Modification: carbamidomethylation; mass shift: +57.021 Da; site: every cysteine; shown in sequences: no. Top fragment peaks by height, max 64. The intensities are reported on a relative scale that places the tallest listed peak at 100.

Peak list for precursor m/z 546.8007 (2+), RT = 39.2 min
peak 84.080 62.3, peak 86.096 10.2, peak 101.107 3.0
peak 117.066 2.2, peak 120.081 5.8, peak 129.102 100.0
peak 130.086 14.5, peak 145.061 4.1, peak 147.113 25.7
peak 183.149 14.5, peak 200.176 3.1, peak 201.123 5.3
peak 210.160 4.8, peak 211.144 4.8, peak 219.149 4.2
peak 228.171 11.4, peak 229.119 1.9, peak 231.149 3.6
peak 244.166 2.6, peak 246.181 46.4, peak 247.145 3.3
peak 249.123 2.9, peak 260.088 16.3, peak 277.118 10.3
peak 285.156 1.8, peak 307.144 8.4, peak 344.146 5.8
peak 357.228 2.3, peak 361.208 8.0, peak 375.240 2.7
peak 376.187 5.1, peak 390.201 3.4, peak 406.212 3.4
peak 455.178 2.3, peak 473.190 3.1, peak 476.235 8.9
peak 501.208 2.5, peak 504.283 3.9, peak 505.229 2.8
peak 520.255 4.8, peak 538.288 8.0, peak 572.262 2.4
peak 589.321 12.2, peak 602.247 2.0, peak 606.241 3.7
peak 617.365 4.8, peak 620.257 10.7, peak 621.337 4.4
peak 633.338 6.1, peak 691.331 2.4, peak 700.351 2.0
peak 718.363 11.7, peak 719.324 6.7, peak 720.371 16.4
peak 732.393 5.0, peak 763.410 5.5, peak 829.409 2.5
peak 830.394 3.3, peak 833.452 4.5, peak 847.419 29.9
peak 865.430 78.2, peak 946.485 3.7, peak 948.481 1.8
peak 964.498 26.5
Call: KVFEIDDVK
Probability correct: 99%
Modified residues: none
Calculated monoisotopic mass: 1091.5863 Da
Error: +0.5 ppm
Intensity explained: 81%
Bonds covered: 8 of 8
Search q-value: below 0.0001
From protein: Omega-6 fatty acid desaturase (KIW84_040250, A0A9D4X867)
Organism: Pisum sativum
Precursor neutral mass: 1091.587 Da
Order not fixed by the main ion series: none
Peak labels:
peak 84.080 62.3 [imm K-NH3], peak 86.096 10.2 [imm L/I], peak 101.107 3.0 [a1]
peak 117.066 2.2 [?], peak 120.081 5.8 [imm F], peak 129.102 100.0 [y1-H2O]
peak 130.086 14.5 [y1-NH3], peak 145.061 4.1 [?], peak 147.113 25.7 [y1]
peak 183.149 14.5 [?], peak 200.176 3.1 [a2], peak 201.123 5.3 [internal ID-CO]
peak 210.160 4.8 [b2-H2O], peak 211.144 4.8 [b2-NH3], peak 219.149 4.2 [internal VF-CO]
peak 228.171 11.4 [b2], peak 229.119 1.9 [internal ID], peak 231.149 3.6 [?]
peak 244.166 2.6 [?], peak 246.181 46.4 [y2], peak 247.145 3.3 [internal VF]
peak 249.123 2.9 [internal FE-CO], peak 260.088 16.3 [?], peak 277.118 10.3 [internal FE]
peak 285.156 1.8 [?], peak 307.144 8.4 [?], peak 344.146 5.8 [internal IDD]
peak 357.228 2.3 [b3-H2O], peak 361.208 8.0 [y3], peak 375.240 2.7 [b3]
peak 376.187 5.1 [internal VFE], peak 390.201 3.4 [internal FEI], peak 406.212 3.4 [?]
peak 455.178 2.3 [?], peak 473.190 3.1 [internal EIDD], peak 476.235 8.9 [y4]
peak 501.208 2.5 [?], peak 504.283 3.9 [b4], peak 505.229 2.8 [internal FEID]
peak 520.255 4.8 [?], peak 538.288 8.0 [precursor-NH3²⁺], peak 572.262 2.4 [?]
peak 589.321 12.2 [y5], peak 602.247 2.0 [?], peak 606.241 3.7 [?]
peak 617.365 4.8 [b5], peak 620.257 10.7 [?], peak 621.337 4.4 [?]
peak 633.338 6.1 [?], peak 691.331 2.4 [?], peak 700.351 2.0 [y6-H2O]
peak 718.363 11.7 [y6], peak 719.324 6.7 [?], peak 720.371 16.4 [?]
peak 732.393 5.0 [b6], peak 763.410 5.5 [?], peak 829.409 2.5 [b7-H2O]
peak 830.394 3.3 [b7-NH3], peak 833.452 4.5 [?], peak 847.419 29.9 [b7]
peak 865.430 78.2 [y7], peak 946.485 3.7 [b8], peak 948.481 1.8 [?]
peak 964.498 26.5 [y8]

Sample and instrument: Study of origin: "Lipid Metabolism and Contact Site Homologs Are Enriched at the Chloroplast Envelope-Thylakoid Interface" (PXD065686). In terms of species, the sample is from Lathyrus oleraceus. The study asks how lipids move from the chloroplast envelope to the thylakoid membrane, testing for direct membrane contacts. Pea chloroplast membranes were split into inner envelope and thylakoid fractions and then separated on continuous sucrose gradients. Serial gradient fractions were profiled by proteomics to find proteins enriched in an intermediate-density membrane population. Recorded for this sample: material: chloroplast membrane fraction; extract: sucrose gradient membrane fraction, in-gel tryptic digest. Proteolysis: trypsin. The peptides were measured on Orbitrap Eclipse.